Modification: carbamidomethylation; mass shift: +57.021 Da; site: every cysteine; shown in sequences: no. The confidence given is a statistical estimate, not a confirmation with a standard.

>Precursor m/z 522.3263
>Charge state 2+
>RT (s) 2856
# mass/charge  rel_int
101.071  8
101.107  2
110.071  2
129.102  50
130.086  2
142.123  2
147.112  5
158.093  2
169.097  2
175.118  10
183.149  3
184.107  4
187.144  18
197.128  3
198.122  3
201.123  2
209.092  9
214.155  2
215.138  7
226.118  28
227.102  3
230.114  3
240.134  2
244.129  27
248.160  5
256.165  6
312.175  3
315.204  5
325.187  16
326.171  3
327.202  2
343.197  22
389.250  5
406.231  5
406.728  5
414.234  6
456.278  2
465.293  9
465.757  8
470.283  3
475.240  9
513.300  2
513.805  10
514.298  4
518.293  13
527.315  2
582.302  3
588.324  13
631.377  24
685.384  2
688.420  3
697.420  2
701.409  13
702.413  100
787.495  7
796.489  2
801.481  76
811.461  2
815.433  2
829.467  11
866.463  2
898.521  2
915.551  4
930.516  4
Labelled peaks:
mz,ion
147.11,y1 +K
248.16,y2 +T
688.42,y6
787.50,y7 +V
915.55,y8 +Q
697.42,b6
796.49,b7 +V
129.10,y1-H2O
130.09,y1-NH3
898.52,y8-NH3
240.13,b2-NH3
101.11,a1
513.81,p-NH3++
101.07,Imm-Q
Assignment: KQVLDIVTK
Estimated confidence: 0.90
Modified residues: none
Error: -0.6 ppm
Explained intensity: 17%
Backbone bonds with an ion: 6 of 8
Residues the ladder does not order: L4-I6

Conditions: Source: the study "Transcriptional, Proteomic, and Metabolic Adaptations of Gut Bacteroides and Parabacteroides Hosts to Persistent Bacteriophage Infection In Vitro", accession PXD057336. The sample was digested using trypsin. Fragmentation by HCD; spectra measured on Orbitrap Exploris 480.